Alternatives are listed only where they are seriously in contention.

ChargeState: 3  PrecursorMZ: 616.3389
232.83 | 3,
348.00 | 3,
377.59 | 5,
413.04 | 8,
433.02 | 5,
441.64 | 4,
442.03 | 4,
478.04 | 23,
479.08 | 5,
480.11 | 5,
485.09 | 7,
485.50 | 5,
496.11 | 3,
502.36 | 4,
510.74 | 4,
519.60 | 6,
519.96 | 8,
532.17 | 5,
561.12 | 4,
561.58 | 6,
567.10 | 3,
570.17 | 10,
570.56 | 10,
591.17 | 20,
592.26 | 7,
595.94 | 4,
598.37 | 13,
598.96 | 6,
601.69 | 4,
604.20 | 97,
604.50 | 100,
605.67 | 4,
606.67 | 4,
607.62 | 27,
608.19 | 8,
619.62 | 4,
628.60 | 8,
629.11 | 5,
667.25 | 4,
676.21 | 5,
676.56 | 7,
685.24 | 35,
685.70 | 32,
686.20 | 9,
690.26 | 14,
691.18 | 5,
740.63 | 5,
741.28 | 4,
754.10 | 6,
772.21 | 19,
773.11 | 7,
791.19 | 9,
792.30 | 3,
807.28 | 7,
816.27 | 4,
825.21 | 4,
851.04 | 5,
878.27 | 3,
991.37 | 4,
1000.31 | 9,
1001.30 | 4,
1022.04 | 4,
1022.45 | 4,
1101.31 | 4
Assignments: 441.64 -> b8 2+ | 478.04 -> y4 | 479.08 -> y4 M+1 | 496.11 -> b4-NH3 | 519.96 -> b10-H2O 2+ or b10-NH3 2+ | 570.17 -> b11-H2O 2+ | 591.17 -> y5 | 592.26 -> y5 M+1 | 604.20 -> y12 2+ | 628.60 -> b12 2+ | 685.24 -> b13 2+ | 690.26 -> y6 | 691.18 -> y6 M+1 | 791.19 -> y7 | 792.30 -> y7 M+1 | 825.21 -> b7 | 878.27 -> y8 | 1022.45 -> y10
Candidate sequences:
1) RDQIQIAGSSTVLPYAK: confident
PTMs: none
Theoretical neutral mass: 1845.9949 Da
Intensity explained: 39%
Bonds covered: 8 of 16
Termini: one end was not made by the enzyme

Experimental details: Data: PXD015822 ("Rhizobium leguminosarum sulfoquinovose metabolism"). Sample: Rhizobium cf. leguminosarum. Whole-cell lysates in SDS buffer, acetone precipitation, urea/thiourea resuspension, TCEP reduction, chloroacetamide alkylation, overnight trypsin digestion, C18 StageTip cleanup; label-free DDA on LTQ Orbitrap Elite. Experimental condition: material: whole cell lysate; treatment: sulfoquinovose. The protease here was trypsin. Fragmentation was carried out by CID, with LTQ Orbitrap Elite as the instrument. Expect fragment mass errors of up to 0.5 m/z.